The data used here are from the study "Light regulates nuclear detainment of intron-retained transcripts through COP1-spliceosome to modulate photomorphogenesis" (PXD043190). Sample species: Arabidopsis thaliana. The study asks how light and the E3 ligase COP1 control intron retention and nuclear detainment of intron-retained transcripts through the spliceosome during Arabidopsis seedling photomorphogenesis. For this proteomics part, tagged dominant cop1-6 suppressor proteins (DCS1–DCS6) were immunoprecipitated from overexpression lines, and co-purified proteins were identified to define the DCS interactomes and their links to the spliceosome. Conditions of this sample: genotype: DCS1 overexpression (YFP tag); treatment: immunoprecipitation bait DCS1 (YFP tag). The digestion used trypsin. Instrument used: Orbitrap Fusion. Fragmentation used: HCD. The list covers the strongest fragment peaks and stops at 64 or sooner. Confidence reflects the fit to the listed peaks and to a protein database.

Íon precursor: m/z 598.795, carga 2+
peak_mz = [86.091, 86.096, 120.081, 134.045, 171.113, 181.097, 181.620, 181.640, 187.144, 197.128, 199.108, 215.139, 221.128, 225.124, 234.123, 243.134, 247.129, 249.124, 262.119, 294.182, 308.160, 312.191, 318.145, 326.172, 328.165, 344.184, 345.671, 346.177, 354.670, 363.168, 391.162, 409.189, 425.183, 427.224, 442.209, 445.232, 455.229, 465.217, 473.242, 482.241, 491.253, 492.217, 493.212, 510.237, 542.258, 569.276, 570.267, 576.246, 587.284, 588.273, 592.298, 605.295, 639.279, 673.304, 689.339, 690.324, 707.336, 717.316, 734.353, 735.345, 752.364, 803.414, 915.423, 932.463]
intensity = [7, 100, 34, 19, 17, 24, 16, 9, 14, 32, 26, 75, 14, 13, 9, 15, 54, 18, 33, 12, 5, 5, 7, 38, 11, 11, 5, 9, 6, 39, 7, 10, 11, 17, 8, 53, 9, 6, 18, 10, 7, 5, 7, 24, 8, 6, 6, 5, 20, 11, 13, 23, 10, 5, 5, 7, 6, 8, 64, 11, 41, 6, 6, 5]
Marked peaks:
86.096	L/I immonium
120.081	F immonium
134.045	y1
171.113	int. PT-CO
181.097	int. PT-H2O
199.108	int. PT
215.139	a2
221.128	int. TF-CO
225.124	b2-H2O
234.123	int. FN-CO
243.134	b2
247.129	y2
249.124	int. TF
262.119	int. FN
294.182	int. PTI-H2O
312.191	int. PTI
326.172	b3-H2O
328.165	int. FPT-H2O
344.184	b3
346.177	int. FPT
363.168	int. TFN
409.189	int. FNF
427.224	y4-H2O
445.232	y4
473.242	b4-H2O
491.253	b4
510.237	int. TFNF
587.284	b5-H2O
588.273	b5-NH3
592.298	y5
605.295	b5
734.353	b6-H2O
735.345	b6-NH3
752.364	b6
932.463	b8-H2O
Sequence: EITFNFPTID
P(correct): 99%
Next best: nothing close
PTMs: none
Monoisotopic mass: 1195.5761 Da
Explained intensity: 78%
Bond coverage: 7 of 9
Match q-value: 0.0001
Neutral mass: 1195.575 Da
Cleavage: one end was not made by the enzyme
Order not shown by the fragments: E1-I2, P7-T8